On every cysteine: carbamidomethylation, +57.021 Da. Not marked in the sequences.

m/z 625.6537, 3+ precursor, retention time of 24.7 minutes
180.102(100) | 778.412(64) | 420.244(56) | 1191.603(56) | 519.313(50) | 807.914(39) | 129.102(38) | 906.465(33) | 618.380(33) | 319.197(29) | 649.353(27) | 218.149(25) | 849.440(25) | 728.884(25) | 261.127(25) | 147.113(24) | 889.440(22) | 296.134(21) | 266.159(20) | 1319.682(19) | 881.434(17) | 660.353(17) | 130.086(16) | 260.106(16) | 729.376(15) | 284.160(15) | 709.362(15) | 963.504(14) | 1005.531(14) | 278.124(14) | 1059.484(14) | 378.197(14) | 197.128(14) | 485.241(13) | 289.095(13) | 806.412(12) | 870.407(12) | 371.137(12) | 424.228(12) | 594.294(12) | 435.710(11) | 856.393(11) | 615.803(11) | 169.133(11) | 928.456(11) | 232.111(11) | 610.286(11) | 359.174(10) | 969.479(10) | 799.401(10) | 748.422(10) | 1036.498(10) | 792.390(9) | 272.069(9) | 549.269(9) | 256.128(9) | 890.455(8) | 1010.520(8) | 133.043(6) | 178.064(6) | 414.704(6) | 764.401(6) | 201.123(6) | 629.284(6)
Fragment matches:
ion	m/z
y1 +K	147.113
y2 +A	218.149
y3 +T	319.197
y4 +T	420.244
y5 +V	519.313
y6 +V	618.380
y7 +C	778.412
y8 +Q	906.465
y9 +V	1005.531
y11 +GE	1191.603
y12 +K	1319.682
y12++	660.353
y13++ +H	728.884
y14++ +A	764.401
y15++ +S	807.914
y16++ +M[Oxidation]	881.434
b2 +IM[Oxidation]	261.127
b8	870.407
b8++	435.710
b9 +V	969.479
b9++	485.241
b10++ +Q	549.269
b11++ +C	629.284
y1-H2O	129.102
y1-NH3	130.086
y2-NH3	201.123
y8-NH3	889.440
y15-NH3++	799.401
b2-CH4SO	197.128
b3-CH4SO	284.160
b8-CH4SO	806.412
int. CV-CO	232.111
int. CV	260.106
int. HK	266.159
int. SAH-H2O	278.124
int. QC	289.095
int. SAH	296.134
int. CVV	359.174
int. SAHK	424.228
C(cam) immonium	133.043
Candidates: {"IM[Oxidation]SAHKGEVQCVVTTAK": 0.99}
Modified residues: oxidation on M2; Intensity explained: 69%; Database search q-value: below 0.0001; Source protein: Oligomycin sensitivity conferral protein (MEDL_12134, A0A8S3QNZ0); Position in protein: 127-143; Organism: Mytilus edulis; Measured neutral mass: 1873.939 Da

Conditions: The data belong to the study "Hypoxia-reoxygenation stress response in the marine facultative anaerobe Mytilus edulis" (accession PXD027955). The origin of the sample is Mytilus edulis. Digestion protease: trypsin. Instrument for these spectra: Q Exactive.